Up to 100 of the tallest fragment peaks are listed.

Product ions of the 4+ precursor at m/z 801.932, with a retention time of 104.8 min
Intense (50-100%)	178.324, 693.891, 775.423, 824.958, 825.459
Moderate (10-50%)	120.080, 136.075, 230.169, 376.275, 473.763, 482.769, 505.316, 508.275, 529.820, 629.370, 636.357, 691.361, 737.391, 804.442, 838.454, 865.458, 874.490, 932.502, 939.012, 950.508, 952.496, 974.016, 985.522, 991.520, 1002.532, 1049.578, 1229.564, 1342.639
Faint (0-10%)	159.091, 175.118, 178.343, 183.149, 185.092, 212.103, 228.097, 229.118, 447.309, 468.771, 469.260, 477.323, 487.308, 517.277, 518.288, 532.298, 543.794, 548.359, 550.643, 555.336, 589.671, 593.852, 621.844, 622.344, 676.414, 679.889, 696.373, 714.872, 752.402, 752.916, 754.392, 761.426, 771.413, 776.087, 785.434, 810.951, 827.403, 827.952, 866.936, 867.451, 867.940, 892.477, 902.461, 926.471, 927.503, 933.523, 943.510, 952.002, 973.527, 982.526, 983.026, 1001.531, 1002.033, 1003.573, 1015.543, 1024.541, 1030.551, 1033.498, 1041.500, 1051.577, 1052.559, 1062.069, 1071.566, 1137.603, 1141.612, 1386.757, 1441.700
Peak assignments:
m/z 175.118: y1
m/z 752.402: y10²⁺
m/z 866.936: y12²⁺
m/z 902.461: y13²⁺
m/z 952.002: y14²⁺
m/z 1001.531: y15²⁺
m/z 943.510: y23³⁺
m/z 691.361: b4
m/z 804.442: b5
m/z 932.502: b6
m/z 1015.543: b7-H2O
m/z 120.080: imm. F
m/z 230.169: tag ion
m/z 952.496: y14²⁺ isotope
m/z 1002.033: y15²⁺ isotope
m/z 1002.532: y15²⁺ 2nd isotope
Possible identities:
1. (tmt)-FQADLQTAVVVANDIK(tmt)C(cam)EAQQELR	probable
Modifications: a TMT 6/10/11-plex tag on the N-terminus, a TMT 6/10/11-plex tag on K16 and carbamidomethylation on C17 | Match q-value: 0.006 | Source protein: Cytospin-B (SPECC1, Q5M775) | Protein positions: 724-747 | Organism: Homo sapiens
Another precursor seems to contribute: (tmt)-IK(tmt)WGDAGAEYVVESTGVFTTMEK(tmt), charge 4, m/z 802.18; its peaks: y1 376.275, y2 505.316, y3 636.357, y5 838.454, y6 985.522, y8 1141.612

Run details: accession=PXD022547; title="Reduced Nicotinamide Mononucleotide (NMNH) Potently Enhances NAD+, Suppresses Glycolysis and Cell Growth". The sample was prepared from Homo sapiens. Experimental condition: material: cultured cells. Peptides were produced with trypsin as the protease. Instrument: Orbitrap Fusion Lumos (fragmentation by HCD).